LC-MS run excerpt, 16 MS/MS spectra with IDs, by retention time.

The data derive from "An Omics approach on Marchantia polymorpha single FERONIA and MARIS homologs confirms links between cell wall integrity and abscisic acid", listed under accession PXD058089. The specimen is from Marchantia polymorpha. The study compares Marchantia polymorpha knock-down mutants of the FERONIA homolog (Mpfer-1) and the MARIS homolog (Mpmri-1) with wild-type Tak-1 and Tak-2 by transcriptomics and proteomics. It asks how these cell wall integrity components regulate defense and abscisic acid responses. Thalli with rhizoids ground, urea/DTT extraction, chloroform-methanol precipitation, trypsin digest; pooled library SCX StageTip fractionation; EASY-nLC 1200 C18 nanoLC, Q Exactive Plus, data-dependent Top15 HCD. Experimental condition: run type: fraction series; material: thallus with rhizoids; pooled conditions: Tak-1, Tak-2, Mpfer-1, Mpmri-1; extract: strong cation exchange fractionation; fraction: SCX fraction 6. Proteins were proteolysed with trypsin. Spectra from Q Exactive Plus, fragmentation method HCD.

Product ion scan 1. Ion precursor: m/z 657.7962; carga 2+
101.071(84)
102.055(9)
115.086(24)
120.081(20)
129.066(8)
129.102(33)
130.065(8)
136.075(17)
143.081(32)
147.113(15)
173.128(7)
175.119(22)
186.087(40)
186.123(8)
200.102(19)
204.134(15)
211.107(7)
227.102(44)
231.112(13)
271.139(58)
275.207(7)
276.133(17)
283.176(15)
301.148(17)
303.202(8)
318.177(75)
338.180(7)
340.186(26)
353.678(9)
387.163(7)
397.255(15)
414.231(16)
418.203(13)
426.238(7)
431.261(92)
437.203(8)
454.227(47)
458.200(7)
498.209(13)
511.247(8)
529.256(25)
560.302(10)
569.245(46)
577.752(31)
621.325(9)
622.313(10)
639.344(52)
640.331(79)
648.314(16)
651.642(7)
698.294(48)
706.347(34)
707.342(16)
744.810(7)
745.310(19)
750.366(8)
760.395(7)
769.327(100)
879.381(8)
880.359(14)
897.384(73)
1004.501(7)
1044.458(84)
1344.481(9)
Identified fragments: 175.119: y1, 338.180: y2, 498.209: y3, 569.245: y4, 698.294: y5, 769.327: y6, 897.384: y7, 1044.458: y8, 143.081: b2, 271.139: b3, 418.203: b4, 879.381: y7-H2O, 880.359: y7-NH3, 577.752: y9-H2O^2, 115.086: a2, 101.071: Imm-Q, 102.055: Imm-E, 120.081: Imm-F, 136.075: Imm-Y
Ranking:
  AAQFQAEAC(cam)YR - near certain, 99%
Monoisotopic mass: 1313.5823 Da | Matched intensity: 44% | Bond coverage: 9 of 10

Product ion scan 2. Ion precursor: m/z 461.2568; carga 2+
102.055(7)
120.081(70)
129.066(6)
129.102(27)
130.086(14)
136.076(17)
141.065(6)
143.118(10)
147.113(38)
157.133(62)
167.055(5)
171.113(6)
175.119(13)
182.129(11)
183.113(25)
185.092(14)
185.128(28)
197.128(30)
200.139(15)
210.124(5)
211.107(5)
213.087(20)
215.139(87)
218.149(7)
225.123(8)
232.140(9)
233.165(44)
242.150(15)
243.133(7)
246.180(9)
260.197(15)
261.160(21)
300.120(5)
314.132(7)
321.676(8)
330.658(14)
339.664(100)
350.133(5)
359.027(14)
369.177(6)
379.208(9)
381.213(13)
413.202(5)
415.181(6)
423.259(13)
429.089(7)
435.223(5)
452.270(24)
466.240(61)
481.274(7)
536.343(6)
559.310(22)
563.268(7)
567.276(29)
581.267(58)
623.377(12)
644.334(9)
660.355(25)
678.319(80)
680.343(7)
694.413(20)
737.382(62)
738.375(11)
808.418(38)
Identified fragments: 147.113: y1, 218.149: y2, 381.213: y3, 567.276: y5, 737.382: y7, 808.418: y8, 185.128: b2, 242.150: b3, 129.102: y1-H2O, 130.086: y1-NH3, 200.139: y2-H2O, 157.133: a2, 350.133: internal GEY, 102.055: Imm-E, 136.076: Imm-Y
Ranking:
  LAGLGEYAK - near certain, 99%
Monoisotopic mass: 920.4967 Da | Matched intensity: 28% | Bond coverage: 7 of 8
Probable co-eluting peptide: ELPDSFGR (2+, m/z 460.73): 175.119: y1, 232.140: y2, 243.133: b2, 379.208: y3, 466.240: y4, 581.267: y5, 678.319: y6

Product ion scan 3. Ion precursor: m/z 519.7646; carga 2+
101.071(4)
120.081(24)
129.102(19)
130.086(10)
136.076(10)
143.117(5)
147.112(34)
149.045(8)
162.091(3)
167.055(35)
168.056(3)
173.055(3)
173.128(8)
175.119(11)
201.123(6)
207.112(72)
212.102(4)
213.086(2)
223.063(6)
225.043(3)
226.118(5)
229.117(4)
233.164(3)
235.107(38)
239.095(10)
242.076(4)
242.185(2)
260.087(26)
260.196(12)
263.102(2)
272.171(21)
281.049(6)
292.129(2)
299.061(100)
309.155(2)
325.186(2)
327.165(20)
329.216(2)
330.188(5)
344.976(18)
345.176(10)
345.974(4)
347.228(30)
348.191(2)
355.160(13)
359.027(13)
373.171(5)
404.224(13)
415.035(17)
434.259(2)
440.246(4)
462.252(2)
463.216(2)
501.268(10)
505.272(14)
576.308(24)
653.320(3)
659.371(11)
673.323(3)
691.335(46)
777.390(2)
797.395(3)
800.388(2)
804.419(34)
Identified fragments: 175.119: y1, 404.224: y4, 505.272: y5, 576.308: y6, 691.335: y7, 804.419: y8, 235.107: b2, 348.191: b3, 463.216: b4, 673.323: y7-H2O, 207.112: a2, 120.081: Imm-F
Ranking:
  SFLDATGTAR - near certain, 99%
Monoisotopic mass: 1037.5142 Da | Matched intensity: 34% | Bond coverage: 6 of 9

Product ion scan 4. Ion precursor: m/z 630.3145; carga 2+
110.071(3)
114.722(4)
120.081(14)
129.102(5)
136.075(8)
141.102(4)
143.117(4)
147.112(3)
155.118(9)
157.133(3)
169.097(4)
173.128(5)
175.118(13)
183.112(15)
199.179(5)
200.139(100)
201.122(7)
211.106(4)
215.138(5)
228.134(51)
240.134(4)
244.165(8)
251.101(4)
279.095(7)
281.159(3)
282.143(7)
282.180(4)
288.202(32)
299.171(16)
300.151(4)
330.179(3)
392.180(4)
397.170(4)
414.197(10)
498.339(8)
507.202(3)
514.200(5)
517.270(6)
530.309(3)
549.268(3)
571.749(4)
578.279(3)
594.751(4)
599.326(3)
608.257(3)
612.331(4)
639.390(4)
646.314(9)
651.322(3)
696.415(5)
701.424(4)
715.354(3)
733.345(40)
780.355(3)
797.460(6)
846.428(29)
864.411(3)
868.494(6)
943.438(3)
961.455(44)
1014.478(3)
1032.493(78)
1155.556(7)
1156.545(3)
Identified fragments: 175.118: y1, 288.202: y2, 517.270: y4, 646.314: y5, 733.345: y6, 846.428: y7, 961.455: y8, 1032.493: y9, 228.134: b2, 299.171: b3, 414.197: b4, 943.438: y8-H2O, 1014.478: y9-H2O, 211.106: b2-NH3, 281.159: b3-H2O, 282.143: b3-NH3, 397.170: b4-NH3, 200.139: a2, 173.128: internal LS-CO, 183.112: internal LS-H2O, 201.122: internal LS
Ranking:
  NLADLSENDIR - near certain, 99%
Monoisotopic mass: 1258.6153 Da | Matched intensity: 71% | Bond coverage: 8 of 10 | From protein: NADP-dependent oxidoreductase domain-containing protein (AXG93_2891s1570, A0A176WPC2) | Protein positions: 215-225

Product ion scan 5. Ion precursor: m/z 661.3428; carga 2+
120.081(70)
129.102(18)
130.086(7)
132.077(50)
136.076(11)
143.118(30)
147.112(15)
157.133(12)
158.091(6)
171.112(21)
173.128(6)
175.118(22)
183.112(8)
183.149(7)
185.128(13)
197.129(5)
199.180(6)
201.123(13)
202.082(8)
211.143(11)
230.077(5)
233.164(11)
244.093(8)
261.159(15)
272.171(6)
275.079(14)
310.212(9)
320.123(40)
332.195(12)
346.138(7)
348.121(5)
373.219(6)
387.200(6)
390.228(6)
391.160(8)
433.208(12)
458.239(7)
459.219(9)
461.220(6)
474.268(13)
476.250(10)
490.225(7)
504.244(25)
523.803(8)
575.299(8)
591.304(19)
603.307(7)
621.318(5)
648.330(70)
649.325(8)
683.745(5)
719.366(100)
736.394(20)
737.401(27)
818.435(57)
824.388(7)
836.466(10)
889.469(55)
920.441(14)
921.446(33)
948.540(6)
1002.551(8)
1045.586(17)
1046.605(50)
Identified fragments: 147.112: y1, 390.228: y4, 591.304: y7, 648.330: y8, 719.366: y9, 818.435: y10, 889.469: y11, 1002.551: y12, 320.123: b3, 433.208: b4, 504.244: b5, 603.307: b6, 129.102: y1-H2O, 130.086: y1-NH3, 476.250: a5, 143.118: internal AV-CO, 157.133: internal LA-CO, 171.112: internal AV, 185.128: internal LA, 202.082: internal GGS, 233.164: internal FL-CO, 261.159: internal FL, 332.195: internal FLA, 120.081: Imm-F
Ranking:
  GDFLAVAGGGSGSVK - near certain, 99%
Monoisotopic mass: 1320.6674 Da | Matched intensity: 57% | Bond coverage: 8 of 14 | From protein: Uncharacterized protein (AXG93_3546s1160, A0A176WQF5) | Protein positions: 114-128

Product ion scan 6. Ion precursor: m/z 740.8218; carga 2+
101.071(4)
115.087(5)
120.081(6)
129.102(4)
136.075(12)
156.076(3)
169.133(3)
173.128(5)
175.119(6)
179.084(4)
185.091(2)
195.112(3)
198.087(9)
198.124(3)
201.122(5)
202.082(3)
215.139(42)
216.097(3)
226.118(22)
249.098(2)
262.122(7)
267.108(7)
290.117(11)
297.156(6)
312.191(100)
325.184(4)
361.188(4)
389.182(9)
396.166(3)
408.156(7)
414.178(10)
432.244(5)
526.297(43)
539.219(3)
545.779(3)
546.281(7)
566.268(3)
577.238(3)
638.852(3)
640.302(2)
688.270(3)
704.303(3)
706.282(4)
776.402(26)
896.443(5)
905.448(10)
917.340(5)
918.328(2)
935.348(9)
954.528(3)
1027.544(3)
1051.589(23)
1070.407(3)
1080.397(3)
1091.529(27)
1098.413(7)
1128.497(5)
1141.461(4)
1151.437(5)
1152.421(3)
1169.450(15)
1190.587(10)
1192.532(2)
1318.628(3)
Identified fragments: 215.139: y2, 312.191: y3, 267.108: b2, 414.178: b3, 577.238: b4, 706.282: b5, 935.348: b7, 1098.413: b8, 1169.450: b9, 249.098: b2-H2O, 396.166: b3-H2O, 688.270: b5-H2O, 917.340: b7-H2O, 918.328: b7-NH3, 1080.397: b8-H2O, 1151.437: b9-H2O, 1152.421: b9-NH3, 1141.461: a9, 195.112: internal PP, 120.081: Imm-F, 136.075: Imm-Y
Ranking:
  EHFYENDYAPPV - near certain, 99%
Monoisotopic mass: 1479.6307 Da | Matched intensity: 44% | Bond coverage: 8 of 11 | From protein: Inosine triphosphate pyrophosphatase (AXG93_731s1170, A0A176VNU2) | Protein positions: 228-239

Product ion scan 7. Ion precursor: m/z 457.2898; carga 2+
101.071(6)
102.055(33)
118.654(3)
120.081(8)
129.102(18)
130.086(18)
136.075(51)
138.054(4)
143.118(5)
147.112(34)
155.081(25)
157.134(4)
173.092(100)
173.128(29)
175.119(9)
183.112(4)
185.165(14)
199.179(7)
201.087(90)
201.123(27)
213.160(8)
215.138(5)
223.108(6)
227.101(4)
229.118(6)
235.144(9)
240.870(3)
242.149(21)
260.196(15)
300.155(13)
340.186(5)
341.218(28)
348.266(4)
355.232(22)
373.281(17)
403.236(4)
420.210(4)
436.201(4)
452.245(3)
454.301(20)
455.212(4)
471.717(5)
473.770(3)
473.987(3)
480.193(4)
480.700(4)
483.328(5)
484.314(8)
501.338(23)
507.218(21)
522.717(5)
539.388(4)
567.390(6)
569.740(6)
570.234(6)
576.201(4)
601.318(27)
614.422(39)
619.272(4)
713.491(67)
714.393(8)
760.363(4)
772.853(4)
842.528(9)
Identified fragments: 147.112: y1, 260.196: y2, 373.281: y3, 501.338: y4, 614.422: y5, 713.491: y6, 842.528: y7, 201.087: b2, 300.155: b3, 129.102: y1-H2O, 130.086: y1-NH3, 483.328: y4-H2O, 484.314: y4-NH3, 173.092: a2, 185.165: internal VL-CO, 201.123: internal EV-CO, 213.160: internal VL, 229.118: internal EV, 242.149: internal LQ, 341.218: internal VLQ, 355.232: internal LQL, 454.301: internal VLQL, 101.071: Imm-Q, 102.055: Imm-E
Ranking:
  AEVLQLIK - near certain, 99%
Monoisotopic mass: 912.5644 Da | Matched intensity: 66% | Bond coverage: 7 of 7

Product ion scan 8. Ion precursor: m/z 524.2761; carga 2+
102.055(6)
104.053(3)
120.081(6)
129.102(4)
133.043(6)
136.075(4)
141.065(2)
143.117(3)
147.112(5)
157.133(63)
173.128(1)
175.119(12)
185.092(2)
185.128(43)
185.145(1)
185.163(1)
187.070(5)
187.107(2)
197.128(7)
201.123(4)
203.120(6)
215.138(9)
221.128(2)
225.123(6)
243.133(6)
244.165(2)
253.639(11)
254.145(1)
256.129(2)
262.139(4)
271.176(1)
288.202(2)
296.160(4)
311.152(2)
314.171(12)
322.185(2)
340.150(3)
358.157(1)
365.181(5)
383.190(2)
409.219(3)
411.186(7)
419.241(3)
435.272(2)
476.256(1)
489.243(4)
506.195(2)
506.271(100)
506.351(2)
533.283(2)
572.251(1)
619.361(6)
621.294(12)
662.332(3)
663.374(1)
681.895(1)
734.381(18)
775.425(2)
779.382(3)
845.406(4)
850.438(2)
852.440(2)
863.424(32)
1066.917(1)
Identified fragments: 175.119: y1, 322.185: y2, 409.219: y3, 506.271: y4, 253.639: y4^2, 621.294: y5, 311.152: y5^2, 734.381: y6, 863.424: y7, 185.128: b2, 314.171: b3, 489.243: y4-NH3, 845.406: y7-H2O, 296.160: b3-H2O, 157.133: a2, 185.092: internal PS, 215.138: internal LE-CO, 225.123: internal LE-H2O, 243.133: internal LE, 340.150: internal ELD-H2O, 358.157: internal ELD, 102.055: Imm-E, 120.081: Imm-F
Ranking:
  ALELDPSFR - near certain, 99%
Monoisotopic mass: 1046.5397 Da | Matched intensity: 75% | Bond coverage: 7 of 8

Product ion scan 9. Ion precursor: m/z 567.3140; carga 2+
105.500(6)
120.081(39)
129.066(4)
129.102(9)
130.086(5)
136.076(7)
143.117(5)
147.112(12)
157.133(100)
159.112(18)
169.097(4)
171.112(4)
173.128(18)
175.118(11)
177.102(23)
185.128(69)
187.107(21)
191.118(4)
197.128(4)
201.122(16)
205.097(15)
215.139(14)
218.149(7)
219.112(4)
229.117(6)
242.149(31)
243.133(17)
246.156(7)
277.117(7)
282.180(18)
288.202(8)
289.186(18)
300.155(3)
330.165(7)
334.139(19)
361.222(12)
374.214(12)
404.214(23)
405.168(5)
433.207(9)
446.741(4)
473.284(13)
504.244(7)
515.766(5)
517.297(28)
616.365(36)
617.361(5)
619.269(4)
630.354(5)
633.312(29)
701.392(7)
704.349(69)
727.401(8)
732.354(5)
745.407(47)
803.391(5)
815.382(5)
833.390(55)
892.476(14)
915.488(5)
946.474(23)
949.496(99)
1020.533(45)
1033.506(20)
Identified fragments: 147.112: y1, 218.149: y2, 289.186: y3, 404.214: y4, 517.297: y5, 616.365: y6, 745.407: y7, 892.476: y8, 446.741: y8^2, 949.496: y9, 1020.533: y10, 185.128: b2, 242.149: b3, 129.102: y1-H2O, 130.086: y1-NH3, 201.122: y2-NH3, 727.401: y7-H2O, 157.133: a2, 129.066: internal AG, 177.102: internal GF-CO, 205.097: internal GF, 229.117: internal EV, 277.117: internal FE, 300.155: internal IDA, 334.139: internal GFE, 433.207: internal GFEV, 120.081: Imm-F
Ranking:
  LAGFEVIDAAK - near certain, 99%
Monoisotopic mass: 1132.6128 Da | Matched intensity: 60% | Bond coverage: 10 of 10
Probable co-eluting peptide: VSLEAC(cam)VQAR (2+, m/z 566.79): 175.118: y1, 187.107: b2, 246.156: y2, 374.214: y3, 473.284: y4, 633.312: y5, 704.349: y6, 833.390: y7, 946.474: y8, 1033.506: y9

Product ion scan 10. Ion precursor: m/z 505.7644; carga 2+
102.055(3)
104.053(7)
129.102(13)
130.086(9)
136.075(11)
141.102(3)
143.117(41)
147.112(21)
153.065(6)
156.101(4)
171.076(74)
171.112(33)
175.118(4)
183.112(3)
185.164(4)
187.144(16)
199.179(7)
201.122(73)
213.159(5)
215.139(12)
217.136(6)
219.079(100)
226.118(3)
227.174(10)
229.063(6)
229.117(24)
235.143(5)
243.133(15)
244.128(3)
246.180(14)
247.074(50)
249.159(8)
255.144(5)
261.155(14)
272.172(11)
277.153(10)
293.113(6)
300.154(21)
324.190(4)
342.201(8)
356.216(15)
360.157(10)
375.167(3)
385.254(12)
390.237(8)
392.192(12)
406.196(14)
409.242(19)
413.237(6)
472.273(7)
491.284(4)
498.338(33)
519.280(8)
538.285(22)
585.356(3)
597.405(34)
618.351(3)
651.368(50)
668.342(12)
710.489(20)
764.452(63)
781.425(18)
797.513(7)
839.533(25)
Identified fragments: 147.112: y1, 246.180: y2, 409.242: y3, 538.285: y4, 651.368: y5, 764.452: y6, 247.074: b2, 360.157: b3, 129.102: y1-H2O, 130.086: y1-NH3, 229.063: b2-H2O, 219.079: a2, 356.216: internal LLE, 406.196: internal LEY, 519.280: internal LLEY, 102.055: Imm-E, 104.053: Imm-M, 136.075: Imm-Y
Ranking:
  DMLLEYVK - near certain, 99%
Monoisotopic mass: 1009.5154 Da | Matched intensity: 40% | Bond coverage: 6 of 7
Probable co-eluting peptide: AVELVIIPR (2+, m/z 505.32): 171.112: b2, 175.118: y1, 272.172: y2, 300.154: b3, 385.254: y3, 413.237: b4, 498.338: y4, 597.405: y5, 710.489: y6, 839.533: y7

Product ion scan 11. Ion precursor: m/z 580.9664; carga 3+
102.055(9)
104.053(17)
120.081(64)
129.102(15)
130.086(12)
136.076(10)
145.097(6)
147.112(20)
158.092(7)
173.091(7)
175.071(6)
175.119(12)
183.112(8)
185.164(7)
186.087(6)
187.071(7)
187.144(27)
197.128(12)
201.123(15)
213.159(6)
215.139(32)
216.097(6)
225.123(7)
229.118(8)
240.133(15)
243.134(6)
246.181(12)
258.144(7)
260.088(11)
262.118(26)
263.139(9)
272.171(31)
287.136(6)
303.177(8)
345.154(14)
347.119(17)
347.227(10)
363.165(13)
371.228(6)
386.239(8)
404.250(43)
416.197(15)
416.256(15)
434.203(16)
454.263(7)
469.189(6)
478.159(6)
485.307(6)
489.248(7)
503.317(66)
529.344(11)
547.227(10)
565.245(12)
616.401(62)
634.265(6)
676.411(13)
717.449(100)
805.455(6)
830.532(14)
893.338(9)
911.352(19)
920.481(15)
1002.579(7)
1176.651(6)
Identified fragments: 147.112: y1, 246.181: y2, 347.227: y3, 404.250: y4, 503.317: y5, 616.401: y6, 717.449: y7, 830.532: y8, 1002.579: y10, 1176.651: y12, 262.118: b2, 363.165: b3, 434.203: b4, 565.245: b5, 911.352: b9, 129.102: y1-H2O, 130.086: y1-NH3, 386.239: y4-H2O, 485.307: y5-H2O, 345.154: b3-H2O, 547.227: b5-H2O, 634.265: b6-H2O, 893.338: b9-H2O, 145.097: internal TA-CO, 173.091: internal TA, 175.071: internal SS, 183.112: internal TV-H2O, 185.164: internal LV-CO, 187.144: internal IT-CO, 197.128: internal IT-H2O, 201.123: internal TV, 213.159: internal LV, 215.139: internal IT, 216.097: internal NT, 229.118: internal DI, 240.133: internal VGT-H2O, 258.144: internal VGT, 260.088: internal SGD, 287.136: internal NTA, 347.119: internal SSGD, 371.228: internal TLVG, 104.053: Imm-M, 120.081: Imm-F
Ranking:
  FNTAMSSGDITLVGTVK - near certain, 99%
Monoisotopic mass: 1739.8764 Da | Matched intensity: 79% | Bond coverage: 13 of 16 | From protein: D-3-phosphoglycerate dehydrogenase (AXG93_1333s1150, A0A176WQX5) | Protein positions: 520-536
Probable co-eluting peptide: ELDEFLLQR (2+, m/z 581.81): 175.119: y1, 243.134: b2, 303.177: y2, 529.344: y4, 676.411: y5, 805.455: y6, 920.481: y7

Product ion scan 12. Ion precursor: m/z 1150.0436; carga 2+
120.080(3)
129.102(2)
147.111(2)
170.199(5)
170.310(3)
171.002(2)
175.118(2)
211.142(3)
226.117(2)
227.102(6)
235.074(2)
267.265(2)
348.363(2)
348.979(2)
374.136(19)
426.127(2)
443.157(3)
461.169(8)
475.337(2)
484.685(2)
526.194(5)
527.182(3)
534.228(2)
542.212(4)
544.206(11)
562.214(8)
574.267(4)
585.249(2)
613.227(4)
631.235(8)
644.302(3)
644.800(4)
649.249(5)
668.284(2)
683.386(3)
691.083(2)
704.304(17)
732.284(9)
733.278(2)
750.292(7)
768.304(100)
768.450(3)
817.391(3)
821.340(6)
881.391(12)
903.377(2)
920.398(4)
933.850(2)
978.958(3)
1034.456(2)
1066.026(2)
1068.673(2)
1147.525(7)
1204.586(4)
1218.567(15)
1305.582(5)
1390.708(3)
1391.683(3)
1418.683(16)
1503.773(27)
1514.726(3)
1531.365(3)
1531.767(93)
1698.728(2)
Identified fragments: 542.212: y5, 768.304: y7, 881.391: y8, 821.340: b6, 920.398: b7, 1034.456: b8, 1147.525: b9, 1218.567: b10, 1305.582: b11, 1418.683: b12, 1531.767: b13, 704.304: y7-CH4SO, 750.292: y7-H2O, 817.391: y8-CH4SO, 903.377: b7-NH3, 644.302: b11-H2O^2, 644.800: b11-NH3^2, 1514.726: b13-NH3, 1503.773: a13, 211.142: internal IP, 227.102: internal PE, 235.074: internal M(ox)S, 374.136: internal PEM(ox), 461.169: internal PEM(ox)S, 562.214: internal PEM(ox)ST, 649.249: internal PEM(ox)STS
Ranking:
  RYENEEVNLASLIPEM(ox)STST - very likely, 90%
Monoisotopic mass: 2298.0686 Da | Matched intensity: 76% | Bond coverage: 9 of 19 | From protein: mitogen-activated protein kinase kinase (AXG93_3384s1920, A0A176WF22) | Protein positions: 376-395

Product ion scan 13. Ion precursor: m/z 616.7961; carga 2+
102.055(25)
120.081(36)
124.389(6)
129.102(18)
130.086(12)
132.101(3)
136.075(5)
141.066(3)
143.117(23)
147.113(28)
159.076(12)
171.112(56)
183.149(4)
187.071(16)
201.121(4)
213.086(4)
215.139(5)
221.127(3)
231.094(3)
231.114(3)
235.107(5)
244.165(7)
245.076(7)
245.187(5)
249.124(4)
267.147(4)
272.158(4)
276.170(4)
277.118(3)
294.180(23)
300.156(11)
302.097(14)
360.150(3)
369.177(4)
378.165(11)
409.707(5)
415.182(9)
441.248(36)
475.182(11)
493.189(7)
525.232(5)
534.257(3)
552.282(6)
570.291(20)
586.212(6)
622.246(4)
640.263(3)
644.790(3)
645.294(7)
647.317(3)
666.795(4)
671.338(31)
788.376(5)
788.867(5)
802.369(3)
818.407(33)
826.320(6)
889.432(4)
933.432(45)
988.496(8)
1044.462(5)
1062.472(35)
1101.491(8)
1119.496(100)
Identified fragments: 147.113: y1, 294.180: y2, 441.248: y3, 570.291: y4, 671.338: y5, 818.407: y6, 409.707: y6^2, 933.432: y7, 1062.472: y8, 1119.496: y9, 171.112: b2, 300.156: b3, 415.182: b4, 129.102: y1-H2O, 130.086: y1-NH3, 276.170: y2-H2O, 552.282: y4-H2O, 1044.462: y8-H2O, 1101.491: y9-H2O, 143.117: a2, 272.158: a3, 159.076: internal GE-CO, 187.071: internal GE, 221.127: internal FT-CO, 231.114: internal FT-H2O, 245.076: internal ED, 249.124: internal FT, 277.118: internal EF, 302.097: internal GED, 378.165: internal FTE, 493.189: internal EDFT, 525.232: internal FTEF, 102.055: Imm-E, 120.081: Imm-F
Ranking:
  LGEDFTEFFK - near certain, 99%
Monoisotopic mass: 1231.5761 Da | Matched intensity: 82% | Bond coverage: 9 of 9 | From protein: Apoptosis inhibitor 5 (Mp_6g20990, A0AAF6BUC7) | Protein positions: 374-383

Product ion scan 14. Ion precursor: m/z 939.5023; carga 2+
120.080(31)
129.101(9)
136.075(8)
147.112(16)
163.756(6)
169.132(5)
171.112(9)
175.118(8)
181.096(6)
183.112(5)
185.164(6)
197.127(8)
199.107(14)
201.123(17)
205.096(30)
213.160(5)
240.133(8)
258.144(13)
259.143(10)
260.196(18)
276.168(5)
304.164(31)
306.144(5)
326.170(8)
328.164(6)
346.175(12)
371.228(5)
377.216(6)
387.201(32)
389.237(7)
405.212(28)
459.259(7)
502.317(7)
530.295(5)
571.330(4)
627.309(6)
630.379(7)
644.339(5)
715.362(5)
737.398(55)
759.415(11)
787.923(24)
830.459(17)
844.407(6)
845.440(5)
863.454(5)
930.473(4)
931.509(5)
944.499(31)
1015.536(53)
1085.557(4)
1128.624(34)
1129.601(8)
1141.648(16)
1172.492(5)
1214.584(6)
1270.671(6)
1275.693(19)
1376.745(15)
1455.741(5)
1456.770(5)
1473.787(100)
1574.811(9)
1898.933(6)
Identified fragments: 147.112: y1, 260.196: y2, 389.237: y3, 502.317: y4, 630.379: y5, 759.415: y6, 830.459: y7, 944.499: y8, 1015.536: y9, 1128.624: y10, 1275.693: y11, 1376.745: y12, 1473.787: y13, 737.398: y13^2, 787.923: y14^2, 205.096: b2, 304.164: b3, 405.212: b4, 863.454: b8, 129.101: y1-H2O, 371.228: y3-H2O, 1456.770: y13-NH3, 387.201: b4-H2O, 276.168: a3, 377.216: a4, 171.112: internal TP-CO, 181.096: internal TP-H2O, 183.112: internal VT-H2O, 199.107: internal TP, 201.123: internal VT, 240.133: internal GVT-H2O, 258.144: internal GVT, 328.164: internal PTF-H2O, 346.175: internal PTF, 459.259: internal PTFL, 530.295: internal PTFLA, 644.339: internal PTFLAN, 120.080: Imm-F
Ranking:
  FGVTPTFLANAEQLEIK - near certain, 99%
Monoisotopic mass: 1876.9935 Da | Matched intensity: 81% | Bond coverage: 15 of 16 | From protein: glutamate synthase (ferredoxin) (AXG93_3217s1470, A0A176VWF3) | Protein positions: 1071-1087

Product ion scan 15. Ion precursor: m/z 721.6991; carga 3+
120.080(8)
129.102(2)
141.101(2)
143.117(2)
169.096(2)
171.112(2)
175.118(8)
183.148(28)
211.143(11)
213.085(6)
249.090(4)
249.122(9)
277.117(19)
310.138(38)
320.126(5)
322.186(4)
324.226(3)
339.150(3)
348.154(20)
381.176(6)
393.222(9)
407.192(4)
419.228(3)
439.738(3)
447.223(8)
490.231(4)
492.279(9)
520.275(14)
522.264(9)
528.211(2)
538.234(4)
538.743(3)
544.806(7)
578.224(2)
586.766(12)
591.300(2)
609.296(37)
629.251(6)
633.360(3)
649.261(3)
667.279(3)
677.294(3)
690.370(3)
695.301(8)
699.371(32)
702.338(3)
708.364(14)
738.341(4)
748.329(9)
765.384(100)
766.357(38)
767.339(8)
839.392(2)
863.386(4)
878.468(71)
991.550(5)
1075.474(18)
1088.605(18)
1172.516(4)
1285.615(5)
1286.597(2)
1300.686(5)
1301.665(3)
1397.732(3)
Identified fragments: 175.118: y1, 322.186: y2, 393.222: y3, 522.264: y4, 609.296: y5, 708.364: y6, 765.384: y7, 878.468: y8, 439.738: y8^2, 991.550: y9, 1088.605: y10, 544.806: y10^2, 1300.686: y12, 1397.732: y13, 699.371: y13^2, 277.117: b2, 348.154: b3, 447.223: b4, 695.301: b6, 863.386: b8, 1075.474: b10, 1172.516: b11, 1285.615: b12, 690.370: y13-H2O^2, 677.294: b6-H2O, 702.338: b7-CH4SO, 748.329: b7-H2O, 249.122: a2, 419.228: a4, 141.101: internal AP-CO, 143.117: internal AV-CO, 169.096: internal AP, 171.112: internal AV, 183.148: internal PI-CO, 211.143: internal PI, 213.085: internal PD, 249.090: internal TM(ox), 310.138: internal PPD, 320.126: internal TM(ox)A, 324.226: internal PIL, 381.176: internal APPD, 407.192: internal PPDP, 520.275: internal PPDPI, 633.360: internal PPDPIL, 120.080: Imm-F
Ranking:
  FEAVTM(ox)APPDPILGVSEAFR - near certain, 99%
Monoisotopic mass: 2162.0718 Da | Matched intensity: 84% | Bond coverage: 16 of 19

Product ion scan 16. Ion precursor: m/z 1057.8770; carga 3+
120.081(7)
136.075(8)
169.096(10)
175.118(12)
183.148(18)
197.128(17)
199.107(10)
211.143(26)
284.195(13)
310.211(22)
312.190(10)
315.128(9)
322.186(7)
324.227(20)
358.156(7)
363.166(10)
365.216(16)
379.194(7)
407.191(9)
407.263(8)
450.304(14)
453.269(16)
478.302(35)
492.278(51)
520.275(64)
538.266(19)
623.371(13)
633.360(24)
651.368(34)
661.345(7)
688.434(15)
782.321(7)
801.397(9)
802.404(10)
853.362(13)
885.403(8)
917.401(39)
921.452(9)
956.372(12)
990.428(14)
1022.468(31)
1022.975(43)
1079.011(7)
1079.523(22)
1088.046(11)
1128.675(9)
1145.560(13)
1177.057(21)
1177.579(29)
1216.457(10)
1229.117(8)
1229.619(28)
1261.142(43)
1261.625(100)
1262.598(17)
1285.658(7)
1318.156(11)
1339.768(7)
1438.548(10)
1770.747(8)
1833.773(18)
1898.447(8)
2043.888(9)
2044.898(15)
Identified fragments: 175.118: y1, 322.186: y2, 538.266: y4, 782.321: y6, 853.362: y7, 990.428: y8, 1833.773: y16, 917.401: y16^2, 1022.468: y18^2, 1079.011: y19^2, 1177.057: y21^2, 1261.142: y23^2, 651.368: b6, 1128.675: b11, 885.403: y16-CH4SO^2, 1229.117: y23-CH4SO^2, 407.191: b4-H2O, 520.275: b5-H2O, 633.360: b6-H2O, 199.107: a2, 623.371: a6, 310.211: internal PVL, 312.190: internal TPL, 324.227: internal PLL, 365.216: internal PAPV, 407.263: internal PVLP, 478.302: internal PAPVL, 120.081: Imm-F, 1022.975: y18^2 13C
Ranking:
  EPTPLLPAPVLPLPQGISDM(ox)VHAEDSEFR - very likely, 90%
Monoisotopic mass: 3170.5958 Da | Matched intensity: 50% | Bond coverage: 11 of 28